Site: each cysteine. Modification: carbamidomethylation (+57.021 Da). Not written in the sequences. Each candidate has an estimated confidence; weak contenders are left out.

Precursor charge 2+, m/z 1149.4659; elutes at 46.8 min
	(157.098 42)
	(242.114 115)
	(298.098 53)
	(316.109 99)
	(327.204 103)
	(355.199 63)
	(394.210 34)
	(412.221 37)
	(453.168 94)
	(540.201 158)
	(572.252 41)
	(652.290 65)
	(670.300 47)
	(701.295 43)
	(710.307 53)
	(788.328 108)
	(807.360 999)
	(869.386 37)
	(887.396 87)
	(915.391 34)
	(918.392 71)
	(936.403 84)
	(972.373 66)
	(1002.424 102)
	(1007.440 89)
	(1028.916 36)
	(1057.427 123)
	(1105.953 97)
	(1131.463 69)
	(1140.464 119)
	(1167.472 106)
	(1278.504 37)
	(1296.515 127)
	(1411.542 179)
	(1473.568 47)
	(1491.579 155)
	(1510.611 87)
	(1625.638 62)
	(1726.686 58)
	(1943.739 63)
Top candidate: SPGLGCTDVDECAEPGLSHCH [0.99]
Calculated mass: 2296.9147 Da | Precursor error: +1.1 ppm | Share of listed intensity explained: 97% | Cleavages seen: 18 of 20 | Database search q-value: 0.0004 | Organism: Homo sapiens | Precursor neutral mass: 2296.917 Da | Specificity: one end was not made by the enzyme | Order not shown by the fragments: G16-L17, C20-H21
Explained peaks: y2 at 316.109, y3 at 453.168, y4 at 540.201, y6 at 710.307, y7 at 807.360, y8 at 936.403, y9 at 1007.440, y10 at 1167.472, y11 at 1296.515, y12 at 1411.542, y13 at 1510.611, y14 at 1625.638, y15 at 1726.686, y17 at 1943.739, y17 2+ at 972.373, y18 2+ at 1028.916, y19 2+ at 1057.427, y20 2+ at 1105.953, b3 at 242.114, b4 at 355.199, b5 at 412.221, b6 at 572.252, b8 at 788.328, b9 at 887.396, b10 at 1002.424, b11 at 1131.463, b14 at 1491.579, y2-H2O at 298.098, y8-H2O at 918.392, y11-H2O at 1278.504, b5-H2O at 394.210, b9-H2O at 869.386, b14-H2O at 1473.568, a2 at 157.098, a4 at 327.204, prec-H2O 2+ at 1140.464, internal PGLSHC at 652.290

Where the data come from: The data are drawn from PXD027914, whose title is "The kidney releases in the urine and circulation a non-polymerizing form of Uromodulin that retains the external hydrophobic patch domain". The sample was sourced from Homo sapiens. Conditions of this sample: method: Orbitrap Fusion Lumos, chymotrypsin digest, EThcD. Proteins were proteolysed with chymotrypsin. These are HCD spectra.